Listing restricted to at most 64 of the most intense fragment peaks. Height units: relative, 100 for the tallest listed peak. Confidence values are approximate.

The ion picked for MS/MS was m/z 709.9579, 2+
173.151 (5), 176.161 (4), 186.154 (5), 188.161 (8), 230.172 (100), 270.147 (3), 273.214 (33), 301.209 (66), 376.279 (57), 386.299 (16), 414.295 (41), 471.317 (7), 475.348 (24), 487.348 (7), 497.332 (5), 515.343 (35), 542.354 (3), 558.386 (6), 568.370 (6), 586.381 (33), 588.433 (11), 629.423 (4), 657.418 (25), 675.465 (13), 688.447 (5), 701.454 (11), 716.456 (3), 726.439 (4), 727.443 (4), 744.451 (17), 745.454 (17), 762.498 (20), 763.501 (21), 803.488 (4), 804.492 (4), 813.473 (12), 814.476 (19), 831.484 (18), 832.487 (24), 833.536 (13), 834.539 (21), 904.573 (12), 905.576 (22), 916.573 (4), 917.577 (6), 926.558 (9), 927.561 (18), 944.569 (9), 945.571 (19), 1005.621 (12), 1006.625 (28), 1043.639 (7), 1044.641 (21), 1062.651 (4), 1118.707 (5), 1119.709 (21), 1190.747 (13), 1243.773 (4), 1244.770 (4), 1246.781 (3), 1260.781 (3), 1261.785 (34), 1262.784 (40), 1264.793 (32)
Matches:
* [+229.1629]-ALTAASSLVK[+229.1629] (99%)
Molecular formula: C58[13C]8H117N13[15N]2O18
Calculated monoisotopic mass: 1417.8910 Da
Precursor error: +7.2 ppm
Explained intensity: 59%
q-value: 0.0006
Protein match: NADH-quinone oxidoreductase subunit N (nuoN, B8FRJ7)
Protein's organism: Desulfitobacterium hafniense
Observed mass: 1417.901 Da
Residues the ladder does not order: none
Labelled peaks: tag ion at 230.172 | a1 at 273.214 | b1 at 301.209 | y1 at 376.279 | a2 at 386.299 | b2 at 414.295 | y2 at 475.348 | a3 at 487.348 | b3-H2O at 497.332 | b3 at 515.343 | a4 at 558.386 | b4-H2O at 568.370 | b4 at 586.381 | y3 at 588.433 | a5 at 629.423 | b5 at 657.418 | y4 at 675.465 | a6 at 716.456 | b6-H2O at 726.439 | b6 at 744.451 | y5 at 762.498 | a7 at 803.488 | b7-H2O at 813.473 | b7 at 831.484 | y6 at 833.536 | y7 at 904.573 | a8 at 916.573 | b8-H2O at 926.558 | b8 at 944.569 | y8 at 1005.621 | b9 at 1043.639 | y9 at 1118.707

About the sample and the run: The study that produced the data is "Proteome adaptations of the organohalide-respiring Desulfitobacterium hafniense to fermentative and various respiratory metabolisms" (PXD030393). Taxonomy: Desulfitobacterium hafniense DCB-2. Sample conditions: strain: DCB-2; material: cells; extract: OFF-Gel peptide fraction; fraction: 12. The digest was prepared with trypsin. Fragment spectra were generated by HCD and measured on Orbitrap Fusion Lumos.